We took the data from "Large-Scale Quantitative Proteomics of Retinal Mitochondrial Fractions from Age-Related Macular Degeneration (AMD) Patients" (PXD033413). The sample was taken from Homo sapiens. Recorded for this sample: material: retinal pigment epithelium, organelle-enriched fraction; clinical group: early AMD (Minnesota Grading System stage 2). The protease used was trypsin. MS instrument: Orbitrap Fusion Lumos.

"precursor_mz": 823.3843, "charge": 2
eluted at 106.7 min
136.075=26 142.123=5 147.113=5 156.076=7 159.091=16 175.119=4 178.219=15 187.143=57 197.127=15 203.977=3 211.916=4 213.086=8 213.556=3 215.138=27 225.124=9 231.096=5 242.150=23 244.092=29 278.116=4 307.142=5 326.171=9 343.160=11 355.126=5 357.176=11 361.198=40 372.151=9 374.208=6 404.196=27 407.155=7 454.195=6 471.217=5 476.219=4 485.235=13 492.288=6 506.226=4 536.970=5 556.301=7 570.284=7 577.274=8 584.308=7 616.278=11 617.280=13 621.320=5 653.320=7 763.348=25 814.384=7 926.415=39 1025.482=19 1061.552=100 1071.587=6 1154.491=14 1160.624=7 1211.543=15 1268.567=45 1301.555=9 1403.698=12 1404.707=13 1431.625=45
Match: TLYGGEVYWTDWR
Probability correct: 99%
Mods: none; Theoretical neutral mass: 1644.7573 Da; Mass error: -1.9 ppm; Bond coverage: 10 of 12; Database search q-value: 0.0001; Protein: Prolow-density lipoprotein receptor-related protein 1 (LRP1, Q07954); Protein positions: 1485-1497
Assigned peaks: 175.119: y1, 361.198: y2, 476.219: y3, 577.274: y4, 763.348: y5, 926.415: y6, 1025.482: y7, 1211.543: y9, 1268.567: y10, 1431.625: y11, 215.138: b2, 197.127: b2-H2O, 187.143: a2, 814.384: precursor-H2O 2+, 244.092: internal GGE, 343.160: internal GGEV, 407.155: internal YGGE, 136.075: Imm-Y, 159.091: Imm-W